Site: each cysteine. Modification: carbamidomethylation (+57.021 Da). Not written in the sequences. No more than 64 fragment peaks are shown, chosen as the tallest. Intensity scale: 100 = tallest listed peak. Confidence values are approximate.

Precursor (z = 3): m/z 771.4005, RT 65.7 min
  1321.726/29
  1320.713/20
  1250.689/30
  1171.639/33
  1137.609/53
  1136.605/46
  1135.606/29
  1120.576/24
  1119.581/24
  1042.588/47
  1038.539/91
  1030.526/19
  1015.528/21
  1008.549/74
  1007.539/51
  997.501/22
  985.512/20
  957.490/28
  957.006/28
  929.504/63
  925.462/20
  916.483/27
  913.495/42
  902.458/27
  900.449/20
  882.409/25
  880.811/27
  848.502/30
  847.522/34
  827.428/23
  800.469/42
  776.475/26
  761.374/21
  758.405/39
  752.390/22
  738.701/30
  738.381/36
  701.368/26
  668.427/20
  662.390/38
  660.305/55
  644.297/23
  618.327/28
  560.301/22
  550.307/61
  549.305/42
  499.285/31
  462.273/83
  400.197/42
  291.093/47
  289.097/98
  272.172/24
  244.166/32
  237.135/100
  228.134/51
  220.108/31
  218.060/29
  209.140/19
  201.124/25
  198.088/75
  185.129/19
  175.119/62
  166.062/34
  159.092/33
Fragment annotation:
- y1, 175.119
- a2, 209.140
- b2, 237.135
- b3, 400.197
- y18³⁺, 738.381
- y7, 800.469
- y14-NH3²⁺, 827.428
- y15²⁺, 900.449
- y8, 929.504
- y16²⁺, 957.006
- y17²⁺, 1038.539
- y9, 1042.588
- y10, 1171.639
Peptide call: VHYLEQQN(+0.98)KEIEAEIQALR
Certainty: 0.40
Runners-up: VHYLEQQ(+0.98)NKEIEAEIQALR - 0.25; VHYLEQ(+0.98)QNKEIEAEIQALR - 0.20
Measured neutral mass: 2311.180 Da

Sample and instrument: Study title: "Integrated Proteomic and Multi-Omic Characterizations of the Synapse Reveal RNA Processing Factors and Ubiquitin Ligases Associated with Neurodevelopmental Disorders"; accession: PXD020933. Species listed for the study: Homo sapiens and Mus musculus. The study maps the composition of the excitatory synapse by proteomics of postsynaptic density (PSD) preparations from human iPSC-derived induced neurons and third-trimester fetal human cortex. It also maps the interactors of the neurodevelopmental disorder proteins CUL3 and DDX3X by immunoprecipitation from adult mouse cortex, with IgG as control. The sample: strain: hiPSC-derived induced neurons; material: induced neurons; time: 3 weeks; extract: postsynaptic density fraction. Digestion of the proteins employed trypsin. Acquisition details: instrument Q Exactive, fragmentation HCD.